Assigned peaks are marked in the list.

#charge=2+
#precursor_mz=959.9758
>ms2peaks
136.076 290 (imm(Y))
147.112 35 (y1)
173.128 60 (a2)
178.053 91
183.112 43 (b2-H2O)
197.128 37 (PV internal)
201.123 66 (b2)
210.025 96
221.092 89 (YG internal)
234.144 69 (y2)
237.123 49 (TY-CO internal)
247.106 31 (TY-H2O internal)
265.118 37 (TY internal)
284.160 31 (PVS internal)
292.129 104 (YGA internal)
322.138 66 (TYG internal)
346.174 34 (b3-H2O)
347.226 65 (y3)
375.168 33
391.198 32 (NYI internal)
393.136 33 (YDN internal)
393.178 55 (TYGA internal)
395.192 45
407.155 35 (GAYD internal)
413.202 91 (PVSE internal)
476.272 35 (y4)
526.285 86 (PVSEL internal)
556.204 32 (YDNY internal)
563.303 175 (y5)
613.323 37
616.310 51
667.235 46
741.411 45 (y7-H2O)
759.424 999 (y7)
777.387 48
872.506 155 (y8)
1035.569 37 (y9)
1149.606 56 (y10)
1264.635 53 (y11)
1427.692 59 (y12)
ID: VTYGAYDNYIPVSELSK
Conf.: 99%
Modifications: none
Elemental formula: C88H131N19O29
Protein: Cylicin-2 (Cylc2, A0A571BEE2)
Protein positions: 9-25
Taxon: Mus musculus
Observed mass: 1917.937 Da
Residues whose order the peaks leave open: V1-T2, Y3-A5, P11-V12

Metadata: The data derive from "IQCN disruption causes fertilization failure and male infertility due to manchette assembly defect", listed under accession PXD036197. Organism of origin: Mus musculus. The study examines how loss of the IQ-motif protein IQCN causes sperm head defects and fertilization failure. Calmodulin was immunoprecipitated from testes of wild-type and Iqcn knockout mice (two per group) and co-precipitated proteins were quantified label-free by LC-MS to find calmodulin-binding proteins altered by IQCN loss. The sample: strain: C57BL/6J; material: testis; time: 8 weeks of age; extract: calmodulin immunoprecipitation eluate. Digestion of the proteins employed trypsin. Spectra were acquired on Q Exactive HF. The software merged each recognised isotope cluster into one peak at charge 1.